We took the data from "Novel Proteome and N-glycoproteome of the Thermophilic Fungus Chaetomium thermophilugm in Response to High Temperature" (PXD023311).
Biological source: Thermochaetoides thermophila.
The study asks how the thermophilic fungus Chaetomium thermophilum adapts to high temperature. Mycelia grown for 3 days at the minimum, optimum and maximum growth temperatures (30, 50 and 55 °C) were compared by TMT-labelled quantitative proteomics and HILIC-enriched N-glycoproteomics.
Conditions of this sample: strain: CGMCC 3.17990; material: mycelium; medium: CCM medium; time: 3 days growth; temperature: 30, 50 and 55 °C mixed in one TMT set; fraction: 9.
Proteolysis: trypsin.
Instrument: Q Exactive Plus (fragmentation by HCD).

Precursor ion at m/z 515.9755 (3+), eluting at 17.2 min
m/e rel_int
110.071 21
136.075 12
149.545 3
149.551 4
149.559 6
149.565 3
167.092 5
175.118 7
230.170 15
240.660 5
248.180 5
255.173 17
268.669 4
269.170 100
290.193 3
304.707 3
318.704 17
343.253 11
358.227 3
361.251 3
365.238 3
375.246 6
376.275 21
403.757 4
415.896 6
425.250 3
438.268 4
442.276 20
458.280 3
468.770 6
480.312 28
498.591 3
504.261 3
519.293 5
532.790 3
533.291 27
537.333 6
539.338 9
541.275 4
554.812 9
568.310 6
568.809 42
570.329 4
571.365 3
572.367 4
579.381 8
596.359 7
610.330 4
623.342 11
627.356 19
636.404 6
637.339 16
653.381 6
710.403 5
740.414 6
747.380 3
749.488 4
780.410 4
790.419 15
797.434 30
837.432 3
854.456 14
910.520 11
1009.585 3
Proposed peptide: (tmt)-IH(cam)VLGSNYK(tmt) (90%)
Modifications: a TMT 6/10/11-plex tag on the N-terminus, carbamidomethylation on H2 and a TMT 6/10/11-plex tag on K9
Explained intensity: 46%
Source protein: CRAL-TRIO domain-containing protein (CTHT_0016350, G0S286)
Position in protein: 246-254
Species: Chaetomium thermophilum
Observed mass: 1544.905 Da
Fragment matches:
mz,ion
376.275,y1 +K(tmt)
539.338,y2 +Y
653.381,y3 +N
740.414,y4 +S
797.434,y5 +G
910.520,y6 +L
1009.585,y7 +V
343.253,b1 +(tmt)-I
537.333,b2 +H(cam)
269.170,b2^2+
636.404,b3 +V
318.704,b3^2+
749.488,b4 +L
375.246,b4^2+
403.757,b5^2+ +G
780.410,y5-NH3
438.268,b6-H2O^2+
110.071,imm(H)
136.075,imm(Y)
230.170,intact tag